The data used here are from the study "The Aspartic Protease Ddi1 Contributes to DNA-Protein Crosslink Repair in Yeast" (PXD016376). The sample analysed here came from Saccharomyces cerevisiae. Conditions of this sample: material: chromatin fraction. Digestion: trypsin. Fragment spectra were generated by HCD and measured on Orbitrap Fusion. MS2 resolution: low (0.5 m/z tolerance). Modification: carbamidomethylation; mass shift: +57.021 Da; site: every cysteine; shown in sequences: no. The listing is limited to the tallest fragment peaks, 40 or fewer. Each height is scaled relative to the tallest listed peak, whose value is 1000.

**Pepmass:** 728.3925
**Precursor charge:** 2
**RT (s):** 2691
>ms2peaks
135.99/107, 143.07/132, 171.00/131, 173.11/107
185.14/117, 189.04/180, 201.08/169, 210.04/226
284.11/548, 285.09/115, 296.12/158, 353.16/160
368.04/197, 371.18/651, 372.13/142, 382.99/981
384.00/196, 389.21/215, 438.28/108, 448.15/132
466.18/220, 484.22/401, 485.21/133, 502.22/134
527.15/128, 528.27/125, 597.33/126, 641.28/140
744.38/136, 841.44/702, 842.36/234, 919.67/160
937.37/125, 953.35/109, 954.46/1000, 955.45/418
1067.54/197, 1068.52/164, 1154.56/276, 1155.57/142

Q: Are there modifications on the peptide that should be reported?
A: Yes. Mods: a heavy SILAC label on K13.

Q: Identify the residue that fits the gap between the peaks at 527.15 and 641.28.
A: The peaks are 114.13 apart, matching asparagine (N) with residue mass 114.04.

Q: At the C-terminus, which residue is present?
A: Lysine (K).

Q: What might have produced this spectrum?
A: STISIIISNNEEK[+8.0142]
Estimated probability: 0.99
Lower-ranked matches: none found

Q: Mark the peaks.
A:
b(2)-H2O: 171.00
b(2): 189.04
y(2): 284.11
b(4)-H2O: 371.18
b(4)-H2O+i: 372.13
b(4): 389.21
b(5)-H2O: 484.22
b(5)-H2O+i: 485.21
b(5): 502.22
y(4): 527.15
b(6)-H2O: 597.33
y(5): 641.28
y(7): 841.44
y(7)+i: 842.36
y(8)-NH3: 937.37
y(8): 954.46
y(8)+i: 955.45
y(9): 1067.54
y(9)+i: 1068.52
y(10): 1154.56

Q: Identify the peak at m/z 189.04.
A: Peak at m/z 189.04, assigned b(2): the first 2 residues (ST), charge 1+.

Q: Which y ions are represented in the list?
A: y2, y4, y5, y7, y8, y9 and y10.

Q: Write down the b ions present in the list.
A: b2, b4 and b5.

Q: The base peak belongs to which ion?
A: Identity of m/z 954.46: y(8) - the last 8 residues (IISNNEEK), charge 1+.